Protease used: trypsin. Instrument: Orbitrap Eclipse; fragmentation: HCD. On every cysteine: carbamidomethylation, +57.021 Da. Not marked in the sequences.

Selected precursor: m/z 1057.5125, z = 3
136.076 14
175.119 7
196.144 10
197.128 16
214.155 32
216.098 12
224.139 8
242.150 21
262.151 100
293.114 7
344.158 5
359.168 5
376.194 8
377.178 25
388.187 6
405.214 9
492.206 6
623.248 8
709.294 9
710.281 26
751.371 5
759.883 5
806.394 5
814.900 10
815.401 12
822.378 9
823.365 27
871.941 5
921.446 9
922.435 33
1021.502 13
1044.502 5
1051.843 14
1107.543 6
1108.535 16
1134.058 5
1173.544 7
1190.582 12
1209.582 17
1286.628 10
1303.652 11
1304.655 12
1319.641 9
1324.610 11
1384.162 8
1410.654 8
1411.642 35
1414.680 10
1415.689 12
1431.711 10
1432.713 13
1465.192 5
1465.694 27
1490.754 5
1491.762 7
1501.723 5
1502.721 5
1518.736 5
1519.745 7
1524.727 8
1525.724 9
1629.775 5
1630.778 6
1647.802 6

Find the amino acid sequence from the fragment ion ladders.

Precursor at m/z 1057.5125 and 3+, hence neutral mass 3169.516 Da.

From the C-terminus, the y series, with water plus one proton (19.018) as its origin:
y1 175.119: +156.101 = R
y2 262.151: +87.032 = S
y3 377.178: +115.027 = maybe D
y4 492.206: +115.028 = D
y5 623.248: +131.042 = M
y6 710.281: +87.033 = S
y7 823.365: +113.084 = L/I
y8 922.435: +99.070 = V
y9 1021.502: +99.067 = V
y10 1108.535: +87.033 = S
y11 1209.582: +101.047 = T
y12 1324.610: +115.028 = D
y13 1411.642: +87.032 = S
y14 1524.727: +113.085 = L/I
Final y -> MH+: 1645.80 = a gap, left open

b series, N-terminal residue first, counted from a proton (1.007):
b2 242.150: +241.143 = possibly L/I + Q
b3 405.214: +163.064 = Y
b(n) 1190.582: +785.368 = a gap, left open
b(n) 1303.652: +113.070 = L/I
b(n) 1431.711: +128.059 = Q
b(n) 1518.736: +87.025 = S

Joining the ladders at b 1518.736 and y 1524.727: 128.07 = Q

That gives <241.143>Y<785.368>LQSQLSDTSVVLSMD<115.027>SR; these steps do not settle the rest. Any L could be I.

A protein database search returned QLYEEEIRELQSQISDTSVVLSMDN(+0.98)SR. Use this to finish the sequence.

- QL: calculated 241.143, observed 241.143
- EEEIRE: calculated 785.356, observed 785.368
- N(+0.98): calculated 115.027, observed 115.027
Whole peptide: calculated 3169.509 Da, measured 3169.516.

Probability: 99%
Explained peaks:
| m/z | ion |
|---|---|
| 175.119 | y1+ |
| 262.151 | y2+ |
| 377.178 | y3+ |
| 492.206 | y4+ |
| 623.248 | y5+ |
| 710.281 | y6+ |
| 823.365 | y7+ |
| 922.435 | y8+ |
| 1021.502 | y9+ |
| 1108.535 | y10+ |
| 1209.582 | y11+ |
| 1324.610 | y12+ |
| 1411.642 | y13+ |
| 1524.727 | y14+ |
| 1465.192 | y25++ |
| 242.150 | b2+ |
| 405.214 | b3+ |
| 1190.582 | b9+ |
| 1303.652 | b10+ |
| 1431.711 | b11+ |
| 1518.736 | b12+ |
| 759.883 | b12++ |
| 359.168 | y3-H2O+ |
| 224.139 | b2-H2O+ |
| 388.187 | b3-NH3+ |
| 1044.502 | b8-NH3+ |
| 1173.544 | b9-NH3+ |
| 1286.628 | b10-NH3+ |
| 1414.680 | b11-NH3+ |
| 1501.723 | b12-NH3+ |
| 751.371 | b12-NH3++ |
| 1629.775 | b13-NH3+ |
| 814.900 | b13-H2O++ |
| 815.401 | b13-NH3++ |
| 871.941 | b14-NH3++ |
| 214.155 | a2+ |
| 1490.754 | a12+ |
| 1051.843 | parent-NH3+++ |
| 216.098 | int(QS) |
| 293.114 | int(YE) |
| 344.158 | int(QSQ) |
| 136.076 | imm. Y |
| 1304.655 | b10+ 13C |
| 1415.689 | b11-NH3+ 13C |
| 1432.713 | b11+ 13C |
| 1491.762 | a12+ 13C |
| 1502.721 | b12-NH3+ 13C |
| 1519.745 | b12+ 13C |
| 1525.724 | y14+ 13C |
| 1630.778 | b13-NH3+ 13C |